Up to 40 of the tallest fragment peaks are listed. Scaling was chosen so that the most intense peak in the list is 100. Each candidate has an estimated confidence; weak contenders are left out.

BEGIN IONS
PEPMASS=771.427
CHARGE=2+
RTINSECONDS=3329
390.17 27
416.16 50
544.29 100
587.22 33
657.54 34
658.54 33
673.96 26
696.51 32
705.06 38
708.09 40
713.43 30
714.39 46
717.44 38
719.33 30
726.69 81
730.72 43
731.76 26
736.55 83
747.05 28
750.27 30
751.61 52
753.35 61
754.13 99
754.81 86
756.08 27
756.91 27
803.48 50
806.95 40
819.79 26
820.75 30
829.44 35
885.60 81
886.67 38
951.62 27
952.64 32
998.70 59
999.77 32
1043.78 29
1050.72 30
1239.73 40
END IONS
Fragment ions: 416.16 is y3, 544.29 is y4, 657.54 is y5, 587.22 is b6, 885.60 is b9, 998.70 is b10, 1239.73 is b12, 886.67 is b9 M+1, 999.77 is b10 M+1
Putative peptide: [Formyl]-AGVM[Oxidation]ALANLLQIQR [toss-up]

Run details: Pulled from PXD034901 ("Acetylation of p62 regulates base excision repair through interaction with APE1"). The sample comes from Homo sapiens. Sample details: material: cells; genotype: Flag-p62 K264Q (acetylation-mimic) expression; treatment: pull-down bait Flag-p62-K264Q; extract: Flag-M2 affinity purification. The digest was prepared with trypsin. The peptide ions were fragmented by CID; the mass spectrometer was LTQ Orbitrap Elite. Fragment tolerance: 0.5 m/z.